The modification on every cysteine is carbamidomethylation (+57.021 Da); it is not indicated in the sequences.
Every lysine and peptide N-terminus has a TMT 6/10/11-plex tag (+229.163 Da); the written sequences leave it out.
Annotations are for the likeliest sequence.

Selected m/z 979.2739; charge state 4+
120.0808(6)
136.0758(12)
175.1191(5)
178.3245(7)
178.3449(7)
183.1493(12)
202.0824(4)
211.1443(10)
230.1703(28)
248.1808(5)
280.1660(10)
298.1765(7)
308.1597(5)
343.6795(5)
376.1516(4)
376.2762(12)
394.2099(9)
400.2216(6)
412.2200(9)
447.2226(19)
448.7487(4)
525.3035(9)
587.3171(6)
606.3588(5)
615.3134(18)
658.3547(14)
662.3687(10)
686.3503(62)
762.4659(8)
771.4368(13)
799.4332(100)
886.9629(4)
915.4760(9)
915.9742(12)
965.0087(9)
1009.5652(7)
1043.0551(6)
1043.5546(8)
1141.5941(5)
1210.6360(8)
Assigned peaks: {"b6": 799.43, "b5": 686.35, "tag ion": 230.17, "b2": 447.22, "b4": 615.31, "a5": 658.35, "a6": 771.44, "y14(2+) 13C": 915.97, "immonium Y": 136.08, "y1": 376.28, "internal LP-CO": 183.15, "internal LP": 211.14, "internal PLS-H2O": 280.17, "internal PLSN": 412.22, "y14(2+)": 915.48, "internal PLSNL": 525.30, "y15(2+)": 965.01, "y17(2+) 13C": 1043.55, "y4": 762.47, "b10": 1210.64, "internal PLS": 298.18, "b8": 1009.57, "a4": 587.32, "y17(2+)": 1043.06, "y7": 1141.59, "y3": 606.36, "y13(2+)": 886.96, "internal SN": 202.08}
Interpretation: GCPAALPLSNLYETLGVVGSTTTQLYTDRTEK
How sure: 0.90
Not ruled out: none
Modified residues: only the fixed ones | Calculated monoisotopic mass: 3913.0549 Da | Precursor mass error: +3.0 ppm | Explained intensity: 85% | Backbone bonds with an ion: 14 of 31 | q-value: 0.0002 | From protein: Transforming growth factor-beta-induced protein ig-h3 (TGFBI, Q15582) | Residues: 96-127 | Organism: Homo sapiens | Precursor neutral mass: 3913.066 Da | Stretches of unproven order: G1-C2, P3-A4, P7-L8, S9-N10, L11-L15, G16-V17, S20-L25, Y26-D28, T30-E31

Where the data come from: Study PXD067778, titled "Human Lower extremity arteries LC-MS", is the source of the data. Source species: Homo sapiens. Conditions of this sample: material: lower extremity artery. Proteins were cut into peptides with trypsin. The measurements used TripleTOF 5600 as the mass spectrometer and HCD for fragmentation.